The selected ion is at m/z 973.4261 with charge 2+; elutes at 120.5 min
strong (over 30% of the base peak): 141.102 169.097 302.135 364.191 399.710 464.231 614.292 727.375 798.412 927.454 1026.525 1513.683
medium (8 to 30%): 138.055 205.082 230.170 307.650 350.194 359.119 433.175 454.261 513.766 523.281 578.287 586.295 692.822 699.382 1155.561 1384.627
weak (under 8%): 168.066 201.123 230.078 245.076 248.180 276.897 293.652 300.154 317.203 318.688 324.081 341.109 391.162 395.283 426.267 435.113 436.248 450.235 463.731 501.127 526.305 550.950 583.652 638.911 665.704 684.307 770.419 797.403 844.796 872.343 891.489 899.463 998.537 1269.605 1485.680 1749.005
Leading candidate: [TMT6plex]-SHC[Carbamidomethyl]IAEVENDEMPAD 0.99
Chemical formula: C76[13C]4H125N20[15N]O31S2 | Calculated mass: 1944.8396 Da | Precursor error: -1.0 ppm | Intensity explained: 70% | Bond coverage: 13 of 14 | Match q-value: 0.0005 | Protein: Albumin (ALB, P02768) | Residues: 311-325 | Species: Homo sapiens | Neutral mass: 1944.838 Da | Specificity: one end was not made by the enzyme | Order not fixed by the main ion series: A14-D15
Ions assigned: PA-CO internal 141.102; PA internal 169.097; y2 205.082; ND internal 230.078; whole tag 230.170; DE internal 245.076; AEV internal 300.154; y3 302.135; b1 317.203; END-H2O internal 341.109; END internal 359.119; a2 426.267; y4 433.175; b2-H2O 436.248; b2 454.261; b7^2 513.766; b8^2 578.287; a3 586.295; b3 614.292; b10-NH3^2 684.307; b10^2 692.822; a4 699.382; b4 727.375; a5 770.419; b5 798.412; a6 899.463; b6 927.454; b7 1026.525; b8 1155.561; b9 1269.605; b10 1384.627; a11 1485.680; b11 1513.683

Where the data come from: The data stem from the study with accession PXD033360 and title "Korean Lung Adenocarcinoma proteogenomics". Sample species: Homo sapiens. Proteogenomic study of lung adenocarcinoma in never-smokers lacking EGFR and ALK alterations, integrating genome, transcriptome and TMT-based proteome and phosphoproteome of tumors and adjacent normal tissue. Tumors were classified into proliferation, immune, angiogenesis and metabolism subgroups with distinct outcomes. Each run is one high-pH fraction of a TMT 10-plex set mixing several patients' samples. Sample details: material: lung tissue; clinical group: never-smoker lung adenocarcinoma without EGFR or ALK alteration; extract: tryptic peptides, high-pH reversed-phase fraction, global proteome; fraction: 20. The enzyme used for digestion was trypsin. MS instrument: Q Exactive | fragmentation: HCD.